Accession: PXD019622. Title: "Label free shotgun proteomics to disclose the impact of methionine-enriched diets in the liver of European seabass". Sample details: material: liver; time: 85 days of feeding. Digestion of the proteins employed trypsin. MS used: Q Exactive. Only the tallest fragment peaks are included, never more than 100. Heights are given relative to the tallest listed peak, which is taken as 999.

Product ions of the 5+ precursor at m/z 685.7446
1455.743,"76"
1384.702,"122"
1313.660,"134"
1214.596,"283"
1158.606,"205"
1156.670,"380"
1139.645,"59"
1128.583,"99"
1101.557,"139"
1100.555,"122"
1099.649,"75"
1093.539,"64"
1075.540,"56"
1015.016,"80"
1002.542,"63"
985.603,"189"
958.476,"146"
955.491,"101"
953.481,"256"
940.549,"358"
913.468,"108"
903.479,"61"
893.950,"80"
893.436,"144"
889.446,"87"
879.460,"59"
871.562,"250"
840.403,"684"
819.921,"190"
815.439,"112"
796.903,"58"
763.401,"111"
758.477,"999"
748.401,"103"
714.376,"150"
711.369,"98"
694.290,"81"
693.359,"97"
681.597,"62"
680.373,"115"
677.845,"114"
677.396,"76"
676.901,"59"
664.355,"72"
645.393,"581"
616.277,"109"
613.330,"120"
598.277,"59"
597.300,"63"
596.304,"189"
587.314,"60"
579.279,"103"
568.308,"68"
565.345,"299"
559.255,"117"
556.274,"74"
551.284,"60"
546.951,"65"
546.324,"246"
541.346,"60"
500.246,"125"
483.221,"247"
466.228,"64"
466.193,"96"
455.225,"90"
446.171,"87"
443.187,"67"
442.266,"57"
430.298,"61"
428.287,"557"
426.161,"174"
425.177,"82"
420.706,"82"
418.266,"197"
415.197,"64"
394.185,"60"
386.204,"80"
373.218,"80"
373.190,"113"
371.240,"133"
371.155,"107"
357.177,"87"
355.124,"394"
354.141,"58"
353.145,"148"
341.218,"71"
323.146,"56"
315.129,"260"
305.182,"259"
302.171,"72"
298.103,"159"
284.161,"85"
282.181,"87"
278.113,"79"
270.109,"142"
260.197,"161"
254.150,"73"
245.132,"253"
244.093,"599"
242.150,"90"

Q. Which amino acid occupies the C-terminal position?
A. Lysine (K)

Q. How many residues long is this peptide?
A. Number of residues: 32.

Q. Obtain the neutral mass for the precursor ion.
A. By the relation M = (m/z − 1.00728) × 5, M is 3423.687 Da.

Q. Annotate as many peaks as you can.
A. 260.197 -> y2 +IK, 428.287 -> y4 +PA, 565.345 -> y5 +H, 680.373 -> y6 +D, 840.403 -> y7 +C[+57.0215], 420.706 -> y7++, 953.481 -> y8 +I, 1100.555 -> y9 +F, 1214.596 -> y10 +N, 1313.660 -> y11 +V, 1384.702 -> y12 +A, 1455.743 -> y13 +A, 796.903 -> y14++ +H, 889.446 -> y16++ +GQ, 714.376 -> y19+++ +IIH, 913.468 -> y25+++, 245.132 -> b2 +ML, 373.190 -> b3 +Q, 559.255 -> b5 +DA, 616.277 -> b6 +G, 1093.539 -> b31+++, 242.150 -> int. AAV, 244.093 -> int. DAG, 270.109 -> int. PDG, 282.181 -> int. PAI, 315.129 -> int. QDA, 323.146 -> int. HGQ, 341.218 -> int. LNI, 357.177 -> int. LQD, 371.155 -> int. PDGT, 386.204 -> int. GTLN, 394.185 -> int. GQHA, 442.266 -> int. TLNI, 1101.557 -> y9 M+1

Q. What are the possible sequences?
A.
1) MLQDAGAPDGTLNIIHGQHAAVNFIC[+57.0215]DHPAIK, secure, 99%